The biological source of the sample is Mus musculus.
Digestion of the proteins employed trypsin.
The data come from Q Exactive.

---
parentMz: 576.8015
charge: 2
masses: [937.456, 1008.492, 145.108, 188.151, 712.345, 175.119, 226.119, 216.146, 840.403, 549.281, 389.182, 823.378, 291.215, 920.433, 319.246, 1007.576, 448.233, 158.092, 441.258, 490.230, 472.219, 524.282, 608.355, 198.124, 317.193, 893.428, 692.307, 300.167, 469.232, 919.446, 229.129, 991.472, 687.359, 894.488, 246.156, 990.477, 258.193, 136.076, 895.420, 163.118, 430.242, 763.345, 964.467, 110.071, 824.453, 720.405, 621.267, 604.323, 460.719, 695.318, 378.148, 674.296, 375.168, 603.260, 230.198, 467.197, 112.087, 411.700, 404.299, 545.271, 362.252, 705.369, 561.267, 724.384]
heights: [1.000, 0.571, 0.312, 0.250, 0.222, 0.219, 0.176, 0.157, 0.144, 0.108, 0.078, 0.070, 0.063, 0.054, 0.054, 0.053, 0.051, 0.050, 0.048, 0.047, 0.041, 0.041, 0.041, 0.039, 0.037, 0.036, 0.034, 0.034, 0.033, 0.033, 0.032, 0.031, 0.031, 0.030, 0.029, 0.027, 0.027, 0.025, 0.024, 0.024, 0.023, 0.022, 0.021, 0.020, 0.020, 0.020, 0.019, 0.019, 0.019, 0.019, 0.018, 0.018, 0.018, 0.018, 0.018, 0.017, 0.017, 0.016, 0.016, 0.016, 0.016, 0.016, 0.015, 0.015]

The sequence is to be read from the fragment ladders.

The 2+ precursor at m/z 576.8015 corresponds to a neutral mass of 1151.588 Da.

Beginning at water plus a proton (19.018), read the y ions from the C-terminus:
y1 175.119: +156.101 = R
y2 246.156: +71.037 = A
y3 317.193: +71.037 = A
y4 448.233: +131.040 = M
y5 549.281: +101.048 = T
y6 712.345: +163.064 = Y
y7 840.403: +128.058 = Q
y8 937.456: +97.053 = P
From: last y ion; to: whole peptide (MH+); difference: 215.14 = A with the terminal +144.10

b series, reading in from the N-terminus, initial value a proton (1.007):
b1 216.146: +215.139 = A with the terminal +144.10
b3 441.258: +225.112 = a mass that would fit P + Q
b4 604.323: +163.065 = Y
b5 705.369: +101.046 = T

The assignment is [iTRAQ4plex]-APQYTMAAR, and calculation gives its mass as 1151.588 Da.

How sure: 99%
Identified fragments:
175.119	y1 +R
246.156	y2 +A
317.193	y3 +A
448.233	y4 +M
549.281	y5 +T
712.345	y6 +Y
840.403	y7 +Q
937.456	y8 +P
469.232	y8²⁺
216.146	b1 +[iTRAQ4plex]-A
441.258	b3 +PQ
604.323	b4 +Y
705.369	b5 +T
158.092	y1-NH3
229.129	y2-NH3
300.167	y3-NH3
695.318	y6-NH3
823.378	y7-NH3
411.700	y7-H2O²⁺
919.446	y8-H2O
920.433	y8-NH3
460.719	y8-NH3²⁺
687.359	b5-H2O
188.151	a1
198.124	int. PQ-CO
226.119	int. PQ
375.168	int. TMAA
389.182	int. PQY
467.197	int. YTMA
490.230	int. PQYT
621.267	int. PQYTM
692.307	int. PQYTMA
112.087	immonium R-NH3
136.076	immonium Y
145.108	tag ion